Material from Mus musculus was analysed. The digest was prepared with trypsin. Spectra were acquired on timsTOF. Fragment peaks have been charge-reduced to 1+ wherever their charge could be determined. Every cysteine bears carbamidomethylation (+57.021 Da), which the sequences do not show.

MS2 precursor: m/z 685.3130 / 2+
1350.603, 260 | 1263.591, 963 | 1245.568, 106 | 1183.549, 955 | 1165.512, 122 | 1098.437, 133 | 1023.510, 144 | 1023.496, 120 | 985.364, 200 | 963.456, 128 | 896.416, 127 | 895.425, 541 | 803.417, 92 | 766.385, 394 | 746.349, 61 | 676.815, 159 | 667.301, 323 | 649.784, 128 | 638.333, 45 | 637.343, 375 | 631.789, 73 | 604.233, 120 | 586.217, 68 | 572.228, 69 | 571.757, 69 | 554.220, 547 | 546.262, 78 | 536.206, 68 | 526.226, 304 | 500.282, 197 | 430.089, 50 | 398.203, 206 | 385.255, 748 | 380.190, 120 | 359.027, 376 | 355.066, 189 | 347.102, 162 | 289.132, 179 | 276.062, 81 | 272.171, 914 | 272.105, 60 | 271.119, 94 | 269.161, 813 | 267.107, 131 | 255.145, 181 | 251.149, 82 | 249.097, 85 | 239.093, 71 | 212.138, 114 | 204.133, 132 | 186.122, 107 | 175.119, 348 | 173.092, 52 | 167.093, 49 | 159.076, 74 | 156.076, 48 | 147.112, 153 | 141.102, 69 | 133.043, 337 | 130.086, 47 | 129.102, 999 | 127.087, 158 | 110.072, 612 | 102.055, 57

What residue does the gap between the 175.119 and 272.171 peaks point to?
Measured gap 97.052 versus residue mass 97.053: a match to proline (P).

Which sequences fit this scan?
- ADCKEEHDIPR	99%

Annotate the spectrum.
102.055 imm. E; 110.072 imm. H; 133.043 imm. C(cam); 159.076 a2; 175.119 y1; 249.097 int. EH-H2O; 255.145 y2-NH3; 267.107 int. EH; 272.171 y2; 276.062 int. DC; 289.132 int. CK; 347.102 b3; 385.255 y3; 500.282 y4; 604.233 b5; 637.343 y5; 649.784 y10 2+; 766.385 y6; 895.425 y7; 985.364 b8; 1023.510 y8; 1098.437 b9; 1183.549 y9

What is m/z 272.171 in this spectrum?
The ion y2 gives the peak at m/z 272.171; it corresponds to the last 2 residues (PR), charge 1+.